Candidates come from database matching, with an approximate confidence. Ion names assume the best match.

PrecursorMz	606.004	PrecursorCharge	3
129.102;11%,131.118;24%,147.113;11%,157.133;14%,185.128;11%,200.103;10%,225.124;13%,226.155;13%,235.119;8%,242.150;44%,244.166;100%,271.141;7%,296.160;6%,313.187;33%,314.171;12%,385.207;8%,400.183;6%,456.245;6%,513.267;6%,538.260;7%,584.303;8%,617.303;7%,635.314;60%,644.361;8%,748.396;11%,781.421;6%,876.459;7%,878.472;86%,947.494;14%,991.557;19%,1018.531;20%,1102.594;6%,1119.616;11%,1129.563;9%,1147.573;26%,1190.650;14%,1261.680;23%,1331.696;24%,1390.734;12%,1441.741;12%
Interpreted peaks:
y1 147.113
y2 244.166
y6 644.361
y7 781.421
y8 878.472
y9 991.557
y10 1119.616
y11 1190.650
y12 1261.680
y13 1390.734
b2 242.150
b3 313.187
y1-H2O 129.102
y2-H2O 226.155
y6-NH3²⁺ 314.171
y10-NH3 1102.594
b2-NH3 225.124
b3-NH3 296.160
internal AI-CO 157.133
internal AI 185.128
internal QA 200.103
internal PH 235.119
internal AAQ 271.141
internal AIEA 385.207
internal EAAQ 400.183
internal PHALTD 635.314
Top candidate: IQAIEAAQLPHALTDPK
Posterior probability: 99%
Formula: C81H134N22O25
Calculated mass: 1814.9890 Da
Backbone bonds with an ion: 12 of 16
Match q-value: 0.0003

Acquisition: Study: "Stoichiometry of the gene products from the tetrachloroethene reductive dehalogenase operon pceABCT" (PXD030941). Digestion protease: trypsin. The instrument was Orbitrap Exploris 480.